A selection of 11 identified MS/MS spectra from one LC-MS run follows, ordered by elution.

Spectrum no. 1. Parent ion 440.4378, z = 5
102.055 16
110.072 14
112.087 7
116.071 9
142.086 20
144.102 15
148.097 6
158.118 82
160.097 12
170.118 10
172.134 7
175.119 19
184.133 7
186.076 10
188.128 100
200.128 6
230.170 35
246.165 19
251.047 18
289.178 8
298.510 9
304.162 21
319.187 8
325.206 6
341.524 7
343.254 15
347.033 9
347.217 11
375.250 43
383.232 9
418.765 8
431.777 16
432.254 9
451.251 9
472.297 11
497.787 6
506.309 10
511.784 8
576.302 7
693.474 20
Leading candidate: (tmt)-LEHRQEEEQK(tmt)EER
Match confidence: 99%
Lower-ranked matches: -
Formula: C86[13C]8H154N26[15N]2O32; Theoretical neutral mass: 2197.1493 Da; Precursor error: +1.5 ppm
What each peak is:
ion	m/z
y(1)+	175.119
y(2)+	304.162
b(1)+	343.254
b(2)+	472.297
b(4)++	383.232
b(5)+++	298.510
b(6)++	511.784
b(6)+++	341.524
b(7)++	576.302
y(5)-NH3++	451.251
imm(E)	102.055
imm(H)	110.072
imm(R-NH3)	112.087
cleaved tag	230.170

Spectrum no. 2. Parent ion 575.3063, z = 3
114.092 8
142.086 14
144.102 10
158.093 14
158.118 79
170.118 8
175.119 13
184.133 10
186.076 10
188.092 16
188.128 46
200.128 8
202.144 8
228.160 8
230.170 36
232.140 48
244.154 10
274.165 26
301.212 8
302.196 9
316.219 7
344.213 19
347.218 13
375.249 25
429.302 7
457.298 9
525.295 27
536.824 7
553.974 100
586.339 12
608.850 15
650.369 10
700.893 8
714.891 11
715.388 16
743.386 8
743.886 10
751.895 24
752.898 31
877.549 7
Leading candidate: (tmt)-NIEEK(tmt)SGM(ox)EGR
Match confidence: 99%
Lower-ranked matches: -
Formula: C65[13C]8H124N18[15N]2O25S; Theoretical neutral mass: 1722.8976 Da; Precursor error: -0.3 ppm
What each peak is:
ion	m/z
y(1)+	175.119
y(2)+	232.140
b(1)+	344.213
b(2)+	457.298
b(3)+	586.339
b(4)+	715.388
b(5)++	536.824
b(7)++	608.850
y(1)-NH3+	158.093
a(1)+	316.219
a(2)+	429.302
parent-CH4SO+++	553.974
cleaved tag	230.170

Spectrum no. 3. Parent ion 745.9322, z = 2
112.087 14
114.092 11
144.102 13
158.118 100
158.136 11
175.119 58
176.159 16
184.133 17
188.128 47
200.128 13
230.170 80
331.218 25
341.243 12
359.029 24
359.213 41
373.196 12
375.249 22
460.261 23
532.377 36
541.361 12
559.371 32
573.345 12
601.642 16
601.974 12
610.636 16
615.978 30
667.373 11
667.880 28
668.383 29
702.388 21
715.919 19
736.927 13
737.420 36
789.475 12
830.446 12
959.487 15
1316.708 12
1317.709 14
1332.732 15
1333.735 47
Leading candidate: (tmt)-ETIEQEK(tmt)R
Match confidence: 99%
Lower-ranked matches: -
Formula: C58[13C]8H113N15[15N]2O21; Theoretical neutral mass: 1489.8506 Da; Precursor error: -0.5 ppm
What each peak is:
ion	m/z
y(1)+	175.119
y(2)+	532.377
y(4)+	789.475
b(1)+	359.213
b(2)+	460.261
b(3)+	573.345
b(4)+	702.388
b(5)+	830.446
b(6)+	959.487
a(1)+	331.218
parent-H2O++	736.927
parent-NH3++	737.420
imm(R-NH3)	112.087
cleaved tag	230.170

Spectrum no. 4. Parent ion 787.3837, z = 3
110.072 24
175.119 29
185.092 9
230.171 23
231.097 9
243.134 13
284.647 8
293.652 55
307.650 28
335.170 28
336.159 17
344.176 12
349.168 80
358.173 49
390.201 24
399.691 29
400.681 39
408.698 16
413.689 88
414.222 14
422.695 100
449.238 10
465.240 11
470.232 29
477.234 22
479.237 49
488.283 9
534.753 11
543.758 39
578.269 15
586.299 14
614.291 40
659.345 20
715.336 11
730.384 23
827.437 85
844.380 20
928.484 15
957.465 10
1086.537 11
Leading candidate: (tmt)-C(cam)SHTELESTGTTPAGNALER
Match confidence: 99%
Lower-ranked matches: -
Formula: C93[13C]4H159N28[15N]O37S; Theoretical neutral mass: 2359.1277 Da; Precursor error: +0.7 ppm
What each peak is:
ion	m/z
y(1)+	175.119
y(4)+	488.283
y(6)+	659.345
y(7)+	730.384
y(8)+	827.437
y(8)++	414.222
y(9)+	928.484
b(1)+	390.201
b(2)+	477.234
b(3)+	614.291
b(3)++	307.650
b(4)+	715.336
b(4)++	358.173
b(5)+	844.380
b(5)++	422.695
b(6)+	957.465
b(6)++	479.237
b(7)++	543.758
b(4)-H2O++	349.168
b(5)-H2O++	413.689
b(6)-H2O++	470.232
b(7)-H2O++	534.753
b(8)-H2O++	578.269
a(2)+	449.238
a(3)+	586.299
int TE	231.097
int EL	243.134
imm(H)	110.072
cleaved tag	230.171

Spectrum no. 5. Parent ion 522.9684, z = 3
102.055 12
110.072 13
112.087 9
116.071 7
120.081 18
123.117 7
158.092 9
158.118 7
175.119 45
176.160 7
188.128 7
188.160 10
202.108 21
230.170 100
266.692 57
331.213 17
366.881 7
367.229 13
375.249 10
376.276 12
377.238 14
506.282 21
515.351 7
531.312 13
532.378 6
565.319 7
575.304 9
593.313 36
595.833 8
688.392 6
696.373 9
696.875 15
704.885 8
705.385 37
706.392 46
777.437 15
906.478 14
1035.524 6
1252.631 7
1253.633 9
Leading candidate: (tmt)-FESLAEEK(tmt)R
Match confidence: 99%
Lower-ranked matches: -
Formula: C64[13C]8H117N15[15N]2O21; Theoretical neutral mass: 1565.8819 Da; Precursor error: +0.9 ppm
What each peak is:
ion	m/z
y(1)+	175.119
y(2)+	532.378
y(2)++	266.692
y(3)++	331.213
y(7)++	531.312
y(8)++	595.833
b(1)+	377.238
b(2)+	506.282
b(3)+	593.313
b(4)+	706.392
b(5)+	777.437
b(6)+	906.478
b(7)+	1035.524
y(1)-NH3+	158.092
y(2)-NH3+	515.351
b(3)-H2O+	575.304
b(4)-H2O+	688.392
a(3)+	565.319
imm(E)	102.055
imm(R-NH3)	112.087
imm(F)	120.081
cleaved tag	230.170

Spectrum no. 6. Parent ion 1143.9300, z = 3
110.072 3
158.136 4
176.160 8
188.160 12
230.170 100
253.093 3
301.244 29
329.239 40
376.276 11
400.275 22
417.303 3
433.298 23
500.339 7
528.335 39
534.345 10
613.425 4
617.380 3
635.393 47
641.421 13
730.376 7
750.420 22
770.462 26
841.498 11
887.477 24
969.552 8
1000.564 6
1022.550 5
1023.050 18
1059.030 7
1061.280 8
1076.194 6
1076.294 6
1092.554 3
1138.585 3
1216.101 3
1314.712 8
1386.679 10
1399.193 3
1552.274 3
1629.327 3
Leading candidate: (tmt)-VAQLEAQC(cam)QEPC(cam)K(tmt)DSVQIHDTTGK(tmt)
Match confidence: 99%
Lower-ranked matches: -
Formula: C136[13C]12H244N37[15N]3O48S2; Theoretical neutral mass: 3428.7637 Da; Precursor error: +1.3 ppm
What each peak is:
ion	m/z
y(1)+	376.276
y(2)+	433.298
y(3)+	534.345
y(4)+	635.393
y(5)+	750.420
y(6)+	887.477
y(7)+	1000.564
y(10)+	1314.712
y(14)++	1022.550
b(1)+	329.239
b(2)+	400.275
b(3)+	528.335
b(4)+	641.421
b(5)+	770.462
b(6)+	841.498
b(7)+	969.552
b(10)+	1386.679
y(4)-H2O+	617.380
a(1)+	301.244
a(3)+	500.339
a(4)+	613.425
int HD	253.093
int PC(cam)K(tmt)D	730.376
imm(H)	110.072
cleaved tag	230.170

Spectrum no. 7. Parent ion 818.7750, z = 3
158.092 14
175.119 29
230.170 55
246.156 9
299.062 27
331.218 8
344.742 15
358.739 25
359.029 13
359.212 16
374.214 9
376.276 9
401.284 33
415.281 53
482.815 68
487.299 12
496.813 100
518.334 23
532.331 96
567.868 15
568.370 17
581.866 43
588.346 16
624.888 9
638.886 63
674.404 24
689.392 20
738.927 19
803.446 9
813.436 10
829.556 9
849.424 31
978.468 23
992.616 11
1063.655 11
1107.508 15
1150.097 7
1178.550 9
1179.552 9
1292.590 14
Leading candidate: (tmt)-EK(tmt)LYAVNAEEC(cam)TTLQAR
Match confidence: 99%
Lower-ranked matches: -
Formula: C100[13C]8H178N26[15N]2O34S; Theoretical neutral mass: 2453.2990 Da; Precursor error: +1.7 ppm
What each peak is:
ion	m/z
y(1)+	175.119
y(2)+	246.156
y(3)+	374.214
y(4)+	487.299
y(5)+	588.346
y(6)+	689.392
y(7)+	849.424
y(8)+	978.468
y(9)+	1107.508
y(10)+	1178.550
y(11)+	1292.590
b(1)+	359.212
b(2)++	358.739
b(3)+	829.556
b(3)++	415.281
b(4)+	992.616
b(4)++	496.813
b(5)+	1063.655
b(5)++	532.331
b(6)++	581.866
b(7)++	638.886
b(8)++	674.404
b(9)++	738.927
b(10)++	803.446
y(1)-NH3+	158.092
a(1)+	331.218
cleaved tag	230.170
y(10)+ M+1	1179.552

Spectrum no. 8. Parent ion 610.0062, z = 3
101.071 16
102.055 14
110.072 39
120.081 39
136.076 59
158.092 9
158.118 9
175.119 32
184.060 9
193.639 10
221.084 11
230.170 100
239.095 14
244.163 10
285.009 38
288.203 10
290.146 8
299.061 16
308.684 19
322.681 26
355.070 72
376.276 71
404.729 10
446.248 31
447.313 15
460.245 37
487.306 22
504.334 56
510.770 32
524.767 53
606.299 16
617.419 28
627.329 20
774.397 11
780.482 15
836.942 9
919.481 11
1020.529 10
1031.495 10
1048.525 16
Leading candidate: (tmt)-REEFQEYLQK(tmt)
Match confidence: 99%
Lower-ranked matches: -
Formula: C77[13C]8H132N18[15N]2O24; Theoretical neutral mass: 1826.9932 Da; Precursor error: +1.9 ppm
What each peak is:
ion	m/z
y(1)+	376.276
y(2)+	504.334
y(3)+	617.419
y(4)+	780.482
b(1)++	193.639
b(3)++	322.681
b(5)+	919.481
b(5)++	460.245
b(6)+	1048.525
b(6)++	524.767
b(7)++	606.299
y(2)-NH3+	487.306
b(3)-NH3+	627.329
b(4)-NH3+	774.397
b(6)-NH3+	1031.495
a(6)+	1020.529
imm(Q)	101.071
imm(E)	102.055
imm(F)	120.081
imm(Y)	136.076
cleaved tag	230.170

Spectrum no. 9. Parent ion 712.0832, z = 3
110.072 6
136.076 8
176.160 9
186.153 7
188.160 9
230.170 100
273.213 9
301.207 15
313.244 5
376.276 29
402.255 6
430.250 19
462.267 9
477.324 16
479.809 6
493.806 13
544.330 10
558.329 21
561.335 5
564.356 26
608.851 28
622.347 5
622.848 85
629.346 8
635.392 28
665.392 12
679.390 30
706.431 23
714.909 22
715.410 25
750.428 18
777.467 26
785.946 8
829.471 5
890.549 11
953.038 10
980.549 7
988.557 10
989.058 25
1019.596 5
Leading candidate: (tmt)-AEQAK(tmt)EEIAAASTK(tmt)
Match confidence: 99%
Lower-ranked matches: -
Formula: C84[13C]12H163N20[15N]3O30; Theoretical neutral mass: 2133.2250 Da; Precursor error: +1.3 ppm
What each peak is:
ion	m/z
y(1)+	376.276
y(2)+	477.324
y(3)+	564.356
y(4)+	635.392
y(5)+	706.431
y(6)+	777.467
y(7)+	890.549
y(8)+	1019.596
b(1)+	301.207
b(2)+	430.250
b(4)+	629.346
b(5)++	493.806
b(6)++	558.329
b(7)++	622.848
b(8)++	679.390
b(9)++	714.909
b(10)++	750.428
b(11)++	785.946
a(1)+	273.213
a(2)+	402.255
cleaved tag	230.170
b(9)++ M+1	715.410

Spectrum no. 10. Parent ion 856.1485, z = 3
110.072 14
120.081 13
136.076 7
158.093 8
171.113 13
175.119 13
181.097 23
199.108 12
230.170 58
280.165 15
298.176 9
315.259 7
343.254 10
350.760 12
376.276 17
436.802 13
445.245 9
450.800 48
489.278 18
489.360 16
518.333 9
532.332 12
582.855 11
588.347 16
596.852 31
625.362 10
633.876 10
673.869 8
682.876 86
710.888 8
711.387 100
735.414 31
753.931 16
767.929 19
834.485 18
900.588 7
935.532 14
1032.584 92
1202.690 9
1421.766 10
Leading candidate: (tmt)-IK(tmt)AEYEGDGIPTVFVSVAGR
Match confidence: 99%
Lower-ranked matches: -
Formula: C111[13C]8H190N26[15N]2O34; Theoretical neutral mass: 2565.4208 Da; Precursor error: +1.1 ppm
What each peak is:
ion	m/z
y(1)+	175.119
y(5)+	489.278
y(6)+	588.347
y(7)+	735.414
y(8)+	834.485
y(9)+	935.532
y(10)+	1032.584
y(12)+	1202.690
b(1)+	343.254
b(2)++	350.760
b(4)+	900.588
b(4)++	450.800
b(5)++	532.332
b(6)++	596.852
b(7)++	625.362
b(8)++	682.876
b(9)+	1421.766
b(9)++	711.387
b(10)++	767.929
y(1)-NH3+	158.093
b(8)-H2O++	673.869
a(1)+	315.259
int GI	171.113
int PT-H2O	181.097
int PT	199.108
int PTV-H2O	280.165
int PTV	298.176
int PTVF	445.245
imm(F)	120.081
imm(Y)	136.076
cleaved tag	230.170

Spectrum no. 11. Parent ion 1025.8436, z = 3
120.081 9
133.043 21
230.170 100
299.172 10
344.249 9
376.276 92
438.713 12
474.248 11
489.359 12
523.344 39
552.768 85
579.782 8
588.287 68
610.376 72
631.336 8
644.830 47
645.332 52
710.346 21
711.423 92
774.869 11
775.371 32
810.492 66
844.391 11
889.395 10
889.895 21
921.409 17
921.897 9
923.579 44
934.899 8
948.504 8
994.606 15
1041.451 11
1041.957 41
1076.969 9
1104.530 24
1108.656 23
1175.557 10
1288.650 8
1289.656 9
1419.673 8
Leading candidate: (tmt)-REC(cam)NSVEALMEC(cam)C(cam)VNALVTSFK(tmt)
Match confidence: 99%
Lower-ranked matches: -
Formula: C123[13C]8H217N33[15N]2O41S4; Theoretical neutral mass: 3074.5063 Da; Precursor error: +0.9 ppm
What each peak is:
ion	m/z
y(1)+	376.276
y(2)+	523.344
y(3)+	610.376
y(4)+	711.423
y(5)+	810.492
y(6)+	923.579
y(7)+	994.606
y(8)+	1108.656
b(5)++	438.713
b(7)+	1104.530
b(7)++	552.768
b(8)+	1175.557
b(8)++	588.287
b(9)+	1288.650
b(9)++	644.830
b(10)++	710.346
b(11)++	774.869
b(13)++	934.899
b(15)++	1041.451
b(16)++	1076.969
int NAL	299.172
imm(F)	120.081
imm(C(cam))	133.043
cleaved tag	230.170
b(9)++ M+1	645.332
b(9)+ M+1	1289.656

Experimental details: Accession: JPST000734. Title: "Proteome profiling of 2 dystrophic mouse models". The sample was sourced from Mus musculus. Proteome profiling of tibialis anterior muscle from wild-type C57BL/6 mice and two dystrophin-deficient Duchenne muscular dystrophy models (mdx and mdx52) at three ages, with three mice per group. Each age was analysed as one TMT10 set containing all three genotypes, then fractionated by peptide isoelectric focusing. Recorded for this sample: strain: C57BL/6 background; material: tibialis anterior muscle; health: mixed: healthy and Duchenne muscular dystrophy models; multiplexed genotypes: wild type, mdx, mdx52 (3 mice each); fraction: IEF fraction 66. The proteins had been digested by trypsin. Fragmentation was carried out by HCD, with Q Exactive as the instrument.